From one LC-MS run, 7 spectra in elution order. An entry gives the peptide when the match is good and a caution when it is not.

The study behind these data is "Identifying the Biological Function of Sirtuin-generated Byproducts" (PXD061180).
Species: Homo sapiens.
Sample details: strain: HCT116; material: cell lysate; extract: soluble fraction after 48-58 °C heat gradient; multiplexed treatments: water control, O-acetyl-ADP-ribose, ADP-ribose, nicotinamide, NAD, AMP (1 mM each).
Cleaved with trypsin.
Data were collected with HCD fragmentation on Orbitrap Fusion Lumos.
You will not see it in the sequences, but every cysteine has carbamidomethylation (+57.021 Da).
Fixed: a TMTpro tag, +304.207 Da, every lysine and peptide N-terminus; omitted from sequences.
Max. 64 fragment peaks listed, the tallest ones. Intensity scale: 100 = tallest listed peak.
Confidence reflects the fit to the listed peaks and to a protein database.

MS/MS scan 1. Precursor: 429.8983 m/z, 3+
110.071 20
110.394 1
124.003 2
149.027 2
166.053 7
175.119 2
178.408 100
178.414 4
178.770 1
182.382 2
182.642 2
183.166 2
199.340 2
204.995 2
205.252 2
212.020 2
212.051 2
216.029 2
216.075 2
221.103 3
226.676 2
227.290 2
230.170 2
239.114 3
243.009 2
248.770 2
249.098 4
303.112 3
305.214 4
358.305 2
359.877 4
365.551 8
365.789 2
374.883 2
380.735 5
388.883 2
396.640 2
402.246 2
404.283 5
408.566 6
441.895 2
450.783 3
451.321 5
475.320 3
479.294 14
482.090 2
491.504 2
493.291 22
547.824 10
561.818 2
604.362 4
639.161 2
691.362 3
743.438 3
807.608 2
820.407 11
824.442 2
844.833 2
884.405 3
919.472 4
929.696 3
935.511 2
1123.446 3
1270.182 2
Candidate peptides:
#1 VAERPQHM(+15.99) (prob. 0.99)
Explained intensity: 30%
Source protein: Ribonucleoside-diphosphate reductase large subunit (RRM1, P23921)
Cleavage: one end was not made by the enzyme
Order taken from the database: P5-Q6
Annotation:
  166.053 y1+
  303.112 y2+
  884.405 y7+
  404.283 b1+
  475.320 b2+
  604.362 b3+
  380.735 b4++
  493.291 b6++
  561.818 b7++
  239.114 y2-CH4SO+
  820.407 y7-CH4SO+
  743.438 b4-NH3+
  408.566 parent-CH4SO+++
  110.071 Imm-H
  305.214 tag ion

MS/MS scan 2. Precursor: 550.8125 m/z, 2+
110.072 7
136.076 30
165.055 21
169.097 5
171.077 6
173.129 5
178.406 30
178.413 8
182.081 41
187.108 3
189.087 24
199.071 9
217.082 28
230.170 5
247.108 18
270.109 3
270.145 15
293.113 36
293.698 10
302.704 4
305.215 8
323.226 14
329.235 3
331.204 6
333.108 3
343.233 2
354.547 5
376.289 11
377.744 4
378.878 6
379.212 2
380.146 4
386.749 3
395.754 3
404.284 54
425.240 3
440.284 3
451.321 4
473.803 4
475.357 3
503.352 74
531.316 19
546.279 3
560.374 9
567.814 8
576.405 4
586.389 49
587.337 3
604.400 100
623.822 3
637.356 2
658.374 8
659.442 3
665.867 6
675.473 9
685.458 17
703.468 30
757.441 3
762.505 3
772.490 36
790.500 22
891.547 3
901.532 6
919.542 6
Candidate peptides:
#1 VVTVSEY (prob. 0.99)
Explained intensity: 70%
Source protein: G-patch domain and KOW motifs-containing protein (GPKOW, Q92917)
Cleavage: one end was not made by the enzyme
Order taken from the database: none
Annotation:
  182.081 y1+
  404.284 b1+
  503.352 b2+
  604.400 b3+
  703.468 b4+
  790.500 b5+
  919.542 b6+
  293.113 y2-H2O+
  380.146 y3-H2O+
  586.389 b3-H2O+
  685.458 b4-H2O+
  772.490 b5-H2O+
  901.532 b6-H2O+
  376.289 a1+
  475.357 a2+
  576.405 a3+
  675.473 a4+
  762.505 a5+
  891.547 a6+
  169.097 int(VS-H2O)
  187.108 int(VS)
  189.087 int(SE-CO)
  199.071 int(SE-H2O)
  217.082 int(SE)
  136.076 Imm-Y
  305.215 tag ion

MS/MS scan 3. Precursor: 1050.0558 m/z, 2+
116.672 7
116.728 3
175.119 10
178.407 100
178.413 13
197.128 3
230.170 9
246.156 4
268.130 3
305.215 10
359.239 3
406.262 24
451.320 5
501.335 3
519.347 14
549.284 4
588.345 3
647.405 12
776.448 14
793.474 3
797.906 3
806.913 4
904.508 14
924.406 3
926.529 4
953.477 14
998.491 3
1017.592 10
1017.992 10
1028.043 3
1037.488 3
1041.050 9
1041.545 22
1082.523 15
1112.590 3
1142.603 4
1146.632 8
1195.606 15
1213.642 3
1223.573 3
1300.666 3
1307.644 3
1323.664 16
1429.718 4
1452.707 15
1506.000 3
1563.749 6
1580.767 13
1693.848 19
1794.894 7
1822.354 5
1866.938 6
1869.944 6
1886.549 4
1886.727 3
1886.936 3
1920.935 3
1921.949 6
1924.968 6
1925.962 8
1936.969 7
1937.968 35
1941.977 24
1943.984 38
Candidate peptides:
#1 TLQEQLEN(-17.03)GPNTQLAR (prob. 0.60)
#2 TLQEQLENGPN(-17.03)TQLAR (prob. 0.15)
#3 none of these (prob. 0.25)
Localization is not certain.
Annotation for the leading candidate:
  175.119 y1+
  246.156 y2+
  359.239 y3+
  588.345 y5+
  953.477 y9+
  1082.523 y10+
  1195.606 y11+
  1323.664 y12+
  1452.707 y13+
  1580.767 y14+
  1693.848 y15+
  406.262 b1+
  519.347 b2+
  647.405 b3+
  776.448 b4+
  904.508 b5+
  1017.592 b6+
  1146.632 b7+
  1300.666 b9+
  1563.749 y14-NH3+
  501.335 b2-H2O+
  1041.050 parent-H2O++
  1041.545 parent-NH3++
  305.215 tag ion

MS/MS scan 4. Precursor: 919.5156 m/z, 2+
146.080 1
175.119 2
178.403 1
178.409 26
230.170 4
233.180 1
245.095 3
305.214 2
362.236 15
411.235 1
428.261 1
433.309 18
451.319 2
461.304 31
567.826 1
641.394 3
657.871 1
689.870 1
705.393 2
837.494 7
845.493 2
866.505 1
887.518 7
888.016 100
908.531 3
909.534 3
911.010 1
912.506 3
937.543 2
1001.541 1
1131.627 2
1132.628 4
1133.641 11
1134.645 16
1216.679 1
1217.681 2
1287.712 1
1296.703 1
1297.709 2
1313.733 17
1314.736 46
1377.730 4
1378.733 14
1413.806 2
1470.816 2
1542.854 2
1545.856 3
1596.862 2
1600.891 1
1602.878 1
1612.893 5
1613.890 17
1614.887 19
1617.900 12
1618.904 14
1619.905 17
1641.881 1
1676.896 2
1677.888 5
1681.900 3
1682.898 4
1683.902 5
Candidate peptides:
#1 GVPM(+15.99)PQAPAGLAGPVR (prob. 0.75)
#2 none of these (prob. 0.25)
Annotation:
  175.119 y1+
  428.261 y4+
  837.494 y9+
  908.531 y10+
  1133.641 y12+
  1377.730 y14+
  362.236 b1+
  461.304 b2+
  705.393 b4+
  1001.541 b7+
  411.235 y4-NH3+
  1216.679 y13-CH4SO+
  1313.733 y14-CH4SO+
  641.394 b4-CH4SO+
  866.505 b6-CH4SO+
  937.543 b7-CH4SO+
  433.309 a2+
  887.518 parent-CH4SO++
  911.010 parent-NH3++
  305.214 tag ion
  909.534 y10+ M+1

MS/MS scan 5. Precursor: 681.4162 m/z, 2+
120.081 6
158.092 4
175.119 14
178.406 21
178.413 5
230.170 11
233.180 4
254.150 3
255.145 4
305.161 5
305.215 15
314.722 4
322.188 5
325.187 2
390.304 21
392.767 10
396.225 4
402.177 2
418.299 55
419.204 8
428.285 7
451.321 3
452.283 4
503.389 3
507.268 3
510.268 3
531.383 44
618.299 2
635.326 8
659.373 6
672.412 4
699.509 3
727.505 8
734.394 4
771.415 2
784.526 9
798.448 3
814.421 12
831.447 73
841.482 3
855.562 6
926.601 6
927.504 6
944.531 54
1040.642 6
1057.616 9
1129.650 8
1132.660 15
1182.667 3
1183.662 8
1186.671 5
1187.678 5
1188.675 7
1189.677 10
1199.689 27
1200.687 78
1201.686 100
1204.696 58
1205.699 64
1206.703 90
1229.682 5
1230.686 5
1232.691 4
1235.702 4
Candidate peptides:
#1 ILPVGAANFR (prob. 0.99)
Explained intensity: 40%
Source protein: Alpha-enolase (ENO1, P06733)
Cleavage: one end was not made by the enzyme
Order taken from the database: none
Annotation:
  175.119 y1+
  322.188 y2+
  507.268 y4+
  635.326 y6+
  734.394 y7+
  831.447 y8+
  944.531 y9+
  418.299 b1+
  531.383 b2+
  727.505 b4+
  784.526 b5+
  855.562 b6+
  926.601 b7+
  1040.642 b8+
  158.092 y1-NH3+
  305.161 y2-NH3+
  419.204 y3-NH3+
  618.299 y6-NH3+
  814.421 y8-NH3+
  927.504 y9-NH3+
  390.304 a1+
  503.389 a2+
  699.509 a4+
  672.412 parent-H2O++
  254.150 int(PVG)
  325.187 int(PVGA)
  396.225 int(PVGAA)
  510.268 int(PVGAAN)
  120.081 Imm-F
  305.215 tag ion

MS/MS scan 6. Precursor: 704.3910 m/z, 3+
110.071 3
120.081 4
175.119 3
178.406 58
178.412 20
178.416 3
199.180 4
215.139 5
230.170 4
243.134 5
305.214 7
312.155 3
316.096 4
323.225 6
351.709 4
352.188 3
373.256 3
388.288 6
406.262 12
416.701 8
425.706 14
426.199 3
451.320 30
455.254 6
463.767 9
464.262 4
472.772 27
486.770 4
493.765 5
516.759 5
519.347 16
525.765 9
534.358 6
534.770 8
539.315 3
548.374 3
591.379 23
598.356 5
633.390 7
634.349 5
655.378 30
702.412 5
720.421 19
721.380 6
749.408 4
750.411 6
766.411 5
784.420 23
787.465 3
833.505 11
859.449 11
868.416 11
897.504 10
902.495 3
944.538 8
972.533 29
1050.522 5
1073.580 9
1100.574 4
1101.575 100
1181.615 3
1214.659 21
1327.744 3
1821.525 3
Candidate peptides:
#1 TLND(-18.01)ELEIIEGM(+15.99)K (prob. 0.55)
#2 TLNDE(-18.01)LEIIEGM(+15.99)K (prob. 0.35)
Localization is not certain.
Source protein: 60 kDa heat shock protein, mitochondrial (HSPD1, P10809)
Annotation for the leading candidate:
  451.320 y1+
  598.356 y2+
  655.378 y3+
  784.420 y4+
  897.504 y5+
  406.262 b1+
  519.347 b2+
  633.390 b3+
  859.449 b5+
  972.533 b6+
  1101.575 b7+
  1214.659 b8+
  1327.744 b9+
  534.358 y2-CH4SO+
  591.379 y3-CH4SO+
  720.421 y4-CH4SO+
  766.411 y4-H2O+
  833.505 y5-CH4SO+
  944.538 a6+
  1073.580 a7+
  215.139 int(EL-CO)
  243.134 int(EL)
  305.214 tag ion

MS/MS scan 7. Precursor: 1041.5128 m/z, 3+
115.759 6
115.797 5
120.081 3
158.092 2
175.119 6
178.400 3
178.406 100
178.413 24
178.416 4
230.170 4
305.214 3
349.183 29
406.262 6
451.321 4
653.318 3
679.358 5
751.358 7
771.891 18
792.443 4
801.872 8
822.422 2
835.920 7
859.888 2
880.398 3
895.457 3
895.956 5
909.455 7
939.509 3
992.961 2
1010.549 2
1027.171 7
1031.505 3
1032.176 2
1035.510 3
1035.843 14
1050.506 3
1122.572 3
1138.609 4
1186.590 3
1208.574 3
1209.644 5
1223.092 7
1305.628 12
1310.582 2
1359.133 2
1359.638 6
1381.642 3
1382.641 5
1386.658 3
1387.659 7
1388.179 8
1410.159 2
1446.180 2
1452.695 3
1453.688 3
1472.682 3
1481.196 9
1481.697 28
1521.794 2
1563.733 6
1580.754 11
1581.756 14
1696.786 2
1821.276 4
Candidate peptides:
#1 TSGELFAQAPVDQFPGTAVESVTDSSR and a sodium ion in place of a proton (+21.982 Da), position not fixed by the fragments (prob. 0.90)
Source protein: Adaptin ear-binding coat-associated protein 2 (NECAP2, Q9NVZ3)
Annotation:
  175.119 y1+
  349.183 y3+
  751.358 y7+
  880.398 y8+
  1050.506 y10+
  1208.574 y12+
  1305.628 y13+
  653.318 y13++
  1452.695 y14+
  1580.754 y15+
  992.961 y19++
  1359.133 y26++
  406.262 b1+
  679.358 b4+
  792.443 b5+
  939.509 b6+
  1010.549 b7+
  1138.609 b8+
  1209.644 b9+
  158.092 y1-NH3+
  1563.733 y15-NH3+
  1035.510 parent-H2O+++
  1035.843 parent-NH3+++
  120.081 Imm-F
  305.214 tag ion
  1359.638 y26++ M+1
  1453.688 y14+ M+1
  1581.756 y15+ M+1